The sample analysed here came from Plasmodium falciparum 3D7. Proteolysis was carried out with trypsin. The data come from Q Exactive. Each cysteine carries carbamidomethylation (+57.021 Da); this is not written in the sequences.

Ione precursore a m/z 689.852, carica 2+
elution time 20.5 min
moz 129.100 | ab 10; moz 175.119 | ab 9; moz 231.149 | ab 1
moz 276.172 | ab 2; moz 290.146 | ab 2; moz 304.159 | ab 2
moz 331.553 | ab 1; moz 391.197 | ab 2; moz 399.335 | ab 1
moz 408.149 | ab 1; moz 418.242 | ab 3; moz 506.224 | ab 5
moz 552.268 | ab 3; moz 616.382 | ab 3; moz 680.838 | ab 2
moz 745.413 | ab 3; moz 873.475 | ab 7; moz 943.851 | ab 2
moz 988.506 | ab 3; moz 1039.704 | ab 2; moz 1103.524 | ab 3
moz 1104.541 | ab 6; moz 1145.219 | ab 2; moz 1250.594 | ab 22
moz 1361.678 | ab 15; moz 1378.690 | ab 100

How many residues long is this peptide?
It contains 11 residues.

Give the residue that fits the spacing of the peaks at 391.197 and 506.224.
For a gap of 115.027, the match is aspartate (D), with residue mass 115.027.

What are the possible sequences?
KFDDQEVVKDR (high, 99%)

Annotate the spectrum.
175.119: y1
290.146: y2
418.242: y3
616.382: y5
745.413: y6
873.475: y7
988.506: y8
1103.524: y9
552.268: y9^2+
1250.594: y10
276.172: b2
391.197: b3
506.224: b4
680.838: parent-18^2+
1378.690: parent

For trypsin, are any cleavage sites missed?
2 skipped, after K1 and K9.

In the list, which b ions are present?
b2, b3 and b4.